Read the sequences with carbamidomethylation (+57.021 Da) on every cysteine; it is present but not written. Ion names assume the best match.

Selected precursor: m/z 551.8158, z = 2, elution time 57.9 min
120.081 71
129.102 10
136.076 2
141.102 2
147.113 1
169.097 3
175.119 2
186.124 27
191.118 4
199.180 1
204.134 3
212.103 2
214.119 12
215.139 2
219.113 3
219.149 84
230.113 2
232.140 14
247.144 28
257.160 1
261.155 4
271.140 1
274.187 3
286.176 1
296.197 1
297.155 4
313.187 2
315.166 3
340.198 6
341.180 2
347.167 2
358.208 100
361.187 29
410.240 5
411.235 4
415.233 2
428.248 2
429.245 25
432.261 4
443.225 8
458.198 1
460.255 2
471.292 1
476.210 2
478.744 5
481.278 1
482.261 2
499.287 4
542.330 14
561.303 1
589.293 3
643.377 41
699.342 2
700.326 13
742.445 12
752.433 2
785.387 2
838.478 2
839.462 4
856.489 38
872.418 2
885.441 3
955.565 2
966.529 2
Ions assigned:
  147.113 y1 +K
  204.134 y2 +G
  261.155 y3 +G
  358.208 y4 +P
  429.245 y5 +A
  542.330 y6 +L
  643.377 y7 +T
  742.445 y8 +V
  856.489 y9 +N
  955.565 y10 +V
  247.144 b2 +FV
  361.187 b3 +N
  460.255 b4 +V
  561.303 b5 +T
  129.102 y1-H2O
  186.124 y2-H2O
  340.198 y4-H2O
  341.180 y4-NH3
  313.187 y7-H2O²⁺
  838.478 y9-H2O
  839.462 y9-NH3
  443.225 b4-NH3
  219.149 a2
  432.261 a4
  141.102 internal-AP-CO
  169.097 internal-AP
  212.103 internal-PGG
  214.119 internal-VN
  215.139 internal-TL
  286.176 internal-TLA
  297.155 internal-NVT-H2O
  315.166 internal-NVT
  428.248 internal-NVTL
  120.081 F immonium
Proposed sequence: FVNVTLAPGGK
Chance of being right: 0.99
Mods: none | Monoisotopic mass: 1101.6182 Da | Matched intensity: 86% | Taxon: Phaffia rhodozyma | Residues the ladder does not order: none

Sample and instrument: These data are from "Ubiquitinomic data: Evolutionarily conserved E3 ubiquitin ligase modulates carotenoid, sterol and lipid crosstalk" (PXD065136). The biological material was derived from Phaffia rhodozyma. Recorded for this sample: strain: CBS 6938; genotype: wild type; material: cells; time: 12 h culture; extract: K-ε-GG ubiquitin remnant peptide enrichment. The enzyme used for digestion was trypsin. Precursors were fragmented using HCD; instrument: Q Exactive HF-X.